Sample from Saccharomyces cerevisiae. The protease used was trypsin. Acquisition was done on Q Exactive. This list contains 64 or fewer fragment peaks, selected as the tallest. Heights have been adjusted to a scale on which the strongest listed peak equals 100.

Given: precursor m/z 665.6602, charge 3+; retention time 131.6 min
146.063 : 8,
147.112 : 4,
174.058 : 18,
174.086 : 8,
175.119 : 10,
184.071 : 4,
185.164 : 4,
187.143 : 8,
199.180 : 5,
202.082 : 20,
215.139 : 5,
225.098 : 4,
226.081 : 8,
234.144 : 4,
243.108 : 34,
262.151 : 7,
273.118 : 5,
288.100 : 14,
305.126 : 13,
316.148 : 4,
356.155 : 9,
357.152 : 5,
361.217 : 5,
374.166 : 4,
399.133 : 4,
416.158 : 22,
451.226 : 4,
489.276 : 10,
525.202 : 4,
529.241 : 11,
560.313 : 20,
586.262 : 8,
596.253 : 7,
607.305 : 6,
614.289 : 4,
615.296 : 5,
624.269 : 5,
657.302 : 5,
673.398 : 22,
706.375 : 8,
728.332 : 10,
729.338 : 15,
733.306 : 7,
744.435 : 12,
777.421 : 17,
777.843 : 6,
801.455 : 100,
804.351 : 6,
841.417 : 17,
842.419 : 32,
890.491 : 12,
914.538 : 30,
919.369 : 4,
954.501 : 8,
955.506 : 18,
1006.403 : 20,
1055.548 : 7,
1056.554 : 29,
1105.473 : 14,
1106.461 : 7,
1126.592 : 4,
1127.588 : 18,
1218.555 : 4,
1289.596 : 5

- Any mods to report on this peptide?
  Yes. On the peptide: methylthio (MMTS) blocking on C16.

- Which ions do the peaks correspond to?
  147.11  y1
234.14  y2
596.25  y5
607.31  b5
706.38  b6
733.31  y6
777.42  b7
804.35  y7
890.49  b8
919.37  y8
1006.40  y9
1105.47  y10
1218.56  y11
1289.60  y12

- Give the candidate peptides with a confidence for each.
  KSDIYVAIVSDAHNVC(mmts)SK - 0.99
Further peaks fit a co-eluting peptide: NSATILNYFER, 2+, precursor 664.34. Ions: y1 175.12, b2 202.08, b3 273.12, b4 374.17, y3 451.23, y4 614.29, y5 728.33, y6 841.42, y7 954.50, y8 1055.55, y9 1126.59